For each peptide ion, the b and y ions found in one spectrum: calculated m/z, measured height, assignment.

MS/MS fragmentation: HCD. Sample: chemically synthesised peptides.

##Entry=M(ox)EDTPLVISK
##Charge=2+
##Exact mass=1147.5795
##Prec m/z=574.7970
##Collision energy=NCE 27
|mz|Int.|label|
|-----|-----|-----|
|147.113|15.1|y1|
|234.145|78.6|y2|
|277.085|49.2|b2|
|328.721|9.0|y6^2|
|347.229|63.9|y3|
|379.245|1.9|y7^2|
|392.112|31.2|b3|
|446.297|19.8|y4|
|493.160|32.6|b4|
|559.381|6.0|y5|
|590.213|1.3|b5|
|656.434|96.5|y6|
|703.297|6.1|b6|
|757.482|42.1|y7|
|802.365|15.3|b7|
|872.509|100.0|y8|
|915.449|10.7|b8|
|1001.551|22.8|y9|
END

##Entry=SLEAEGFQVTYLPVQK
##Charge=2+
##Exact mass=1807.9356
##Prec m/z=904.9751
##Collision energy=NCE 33
|mz|Int.|label|
|-----|-----|-----|
|147.113|3.1|y1|
|201.123|26.7|b2|
|275.171|15.0|y2|
|330.166|17.5|b3|
|374.240|3.5|y3|
|401.203|8.1|b4|
|471.293|100.0|y4|
|530.246|3.0|b5|
|584.377|16.7|y5|
|587.267|2.7|b6|
|734.336|2.7|b7|
|747.440|7.4|y6|
|848.488|16.3|y7|
|862.394|2.0|b8|
|947.556|10.0|y8|
|961.463|1.5|b9|
|1062.510|0.5|b10|
|1075.615|7.4|y9|
|1222.683|3.7|y10|
|1279.704|9.7|y11|
|1408.747|3.2|y12|
|1479.784|2.1|y13|
|1608.827|0.4|y14|
END

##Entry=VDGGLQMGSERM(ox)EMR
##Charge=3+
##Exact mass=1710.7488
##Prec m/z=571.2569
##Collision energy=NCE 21
|mz|Int.|label|
|-----|-----|-----|
|215.103|26.3|b2|
|272.124|2.4|b3|
|306.159|2.7|y2|
|329.146|0.9|b4|
|442.230|4.3|b5|
|506.221|4.0|y8^2|
|635.771|29.7|y10^2|
|692.312|11.3|y11^2|
|703.806|1.0|b13^2|
|720.823|8.3|y12^2|
|749.334|100.0|y13^2|
|806.847|57.2|y14^2|
END

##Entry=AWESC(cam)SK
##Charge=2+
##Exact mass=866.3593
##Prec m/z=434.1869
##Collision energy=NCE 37
|mz|Int.|label|
|-----|-----|-----|
|147.113|60.0|y1|
|234.145|95.6|y2|
|258.124|35.3|b2|
|394.175|64.1|y3|
|481.208|84.8|y4|
|610.250|100.0|y5|
|796.329|5.6|y6|
END

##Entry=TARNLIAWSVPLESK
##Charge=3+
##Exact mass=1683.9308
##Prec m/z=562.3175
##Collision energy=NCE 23
|mz|Int.|label|
|-----|-----|-----|
|147.113|4.6|y1|
|234.145|4.8|y2|
|278.664|4.7|b5^2|
|287.166|16.7|y5^2|
|335.206|7.2|b6^2|
|370.724|6.4|b7^2|
|463.764|10.9|b8^2|
|473.256|16.6|y8^2|
|476.271|2.9|y4|
|507.280|9.7|b9^2|
|508.774|1.4|y9^2|
|556.320|32.8|b5|
|573.324|100.0|y5|
|669.404|27.2|b6|
|672.393|20.5|y6|
|740.441|53.9|b7|
|759.425|62.2|y7|
|769.920|3.0|b14^2|
|926.521|7.6|b8|
|945.504|25.8|y8|
|1013.553|6.9|b9|
|1016.541|27.2|y9|
|1112.621|5.6|b10|
END

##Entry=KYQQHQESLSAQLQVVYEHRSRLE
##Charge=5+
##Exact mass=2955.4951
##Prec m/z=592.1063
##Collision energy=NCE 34
|mz|Int.|label|
|-----|-----|-----|
|148.060|10.3|y1|
|229.119|0.4|b5^3|
|261.145|1.1|y2|
|292.166|1.0|b2|
|343.830|0.4|b8^3|
|363.853|0.4|y8^3|
|396.876|1.0|y9^3|
|399.222|17.1|y6^2|
|407.204|2.0|b6^2|
|410.535|1.0|b10^3|
|417.246|0.7|y3|
|420.224|1.4|b3|
|429.898|0.5|y10^3|
|463.744|3.1|y7^2|
|471.725|7.4|b7^2|
|504.278|3.4|y4|
|510.279|0.6|y12^3|
|515.241|19.0|b8^2|
|545.275|25.9|y8^2|
|548.283|1.7|b4|
|571.783|15.2|b9^2|
|594.810|63.5|y9^2|
|615.299|29.3|b10^2|
|643.350|2.6|y16^3|
|644.344|100.0|y10^2|
|650.818|23.2|b11^2|
|672.360|1.2|y17^3|
|685.342|4.6|b5|
|708.373|66.9|y11^2|
|714.847|27.8|b12^2|
|764.915|23.2|y12^2|
|771.389|4.6|b13^2|
|797.438|0.8|y6|
|813.400|2.4|b6|
|828.944|1.6|y13^2|
|942.443|1.8|b7|
|1029.475|1.4|b8|
|1142.559|1.1|b9|
|1300.628|1.0|b11|
END

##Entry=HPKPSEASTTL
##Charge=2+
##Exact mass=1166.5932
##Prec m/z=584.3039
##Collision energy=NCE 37
|mz|Int.|label|
|-----|-----|-----|
|132.102|33.3|y1|
|233.150|100.0|y2|
|235.119|68.7|b2|
|338.674|4.3|b6^2|
|363.214|9.7|b3|
|374.193|19.0|b7^2|
|417.709|10.0|b8^2|
|468.233|8.6|b9^2|
|518.757|7.1|b10^2|
|676.341|12.8|b6|
|747.378|27.8|b7|
|834.410|24.1|b8|
|933.489|4.3|y9|
|935.458|17.3|b9|
|1030.542|13.0|y10|
|1036.506|5.9|b10|
END

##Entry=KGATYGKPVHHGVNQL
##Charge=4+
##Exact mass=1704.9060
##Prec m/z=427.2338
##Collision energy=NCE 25
|mz|Int.|label|
|-----|-----|-----|
|132.102|16.3|y1|
|186.124|1.3|b2|
|260.160|0.9|y2|
|353.698|2.3|b7^2|
|392.881|1.2|b11^3|
|402.709|1.3|y7^2|
|411.888|5.5|b12^3|
|444.911|12.7|b13^3|
|451.758|0.7|b9^2|
|482.925|100.0|b14^3|
|483.925|4.7|y13^3|
|521.272|4.1|b5|
|525.611|69.2|b15^3|
|526.611|4.6|y15^3|
|578.293|3.0|b6|
|588.817|2.7|b11^2|
|617.328|1.3|b12^2|
|666.862|4.4|b13^2|
|706.388|2.9|b7|
|723.884|16.9|b14^2|
END

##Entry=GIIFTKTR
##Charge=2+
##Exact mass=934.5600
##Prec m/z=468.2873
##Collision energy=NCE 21
|mz|Int.|label|
|-----|-----|-----|
|171.113|13.6|b2|
|175.119|2.7|y1|
|276.167|6.2|y2|
|284.197|28.0|b3|
|326.692|20.2|y5^2|
|383.235|100.0|y6^2|
|404.262|8.3|y3|
|431.265|3.2|b4|
|439.777|3.5|y7^2|
|505.309|36.9|y4|
|532.313|4.1|b5|
|652.378|77.6|y5|
|765.462|41.7|y6|
END

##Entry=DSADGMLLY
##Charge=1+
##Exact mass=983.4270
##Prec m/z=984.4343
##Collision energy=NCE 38
|mz|Int.|label|
|-----|-----|-----|
|182.081|20.7|y1|
|203.066|82.6|b2|
|274.103|53.4|b3|
|295.165|35.9|y2|
|389.130|37.2|b4|
|446.152|100.0|b5|
|577.192|56.6|b6|
END

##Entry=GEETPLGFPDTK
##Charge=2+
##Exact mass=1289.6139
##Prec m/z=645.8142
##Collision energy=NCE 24
|mz|Int.|label|
|-----|-----|-----|
|147.113|2.5|y1|
|187.071|46.7|b2|
|248.160|14.5|y2|
|316.114|21.3|b3|
|363.187|1.8|y3|
|389.211|0.2|y7^2|
|417.162|42.8|b4|
|437.737|38.9|y8^2|
|460.240|45.5|y4|
|488.261|13.8|y9^2|
|514.214|1.8|b5|
|552.782|3.2|y10^2|
|607.309|6.6|y5|
|617.304|0.2|y11^2|
|627.298|7.6|b6|
|664.330|21.0|y6|
|684.320|2.6|b7|
|777.414|5.1|y7|
|831.388|11.0|b8|
|874.467|100.0|y8|
|928.441|0.3|b9|
|975.515|13.4|y9|
|1043.468|1.5|b10|
|1104.557|7.1|y10|
|1144.516|0.6|b11|
END

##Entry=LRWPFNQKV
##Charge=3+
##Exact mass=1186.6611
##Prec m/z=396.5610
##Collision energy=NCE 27
|mz|Int.|label|
|-----|-----|-----|
|118.086|25.5|y1|
|228.640|21.1|b3^2|
|244.645|3.7|y4^2|
|246.181|42.6|y2|
|270.192|46.6|b2|
|277.166|17.7|b4^2|
|318.179|14.4|y5^2|
|366.706|9.3|y6^2|
|374.240|11.3|y3|
|456.272|100.0|b3|
|488.283|86.1|y4|
|537.796|12.8|y8^2|
|553.325|2.7|b4|
|635.351|27.1|y5|
|700.393|21.7|b5|
|732.404|5.0|y6|
|814.436|4.8|b6|
END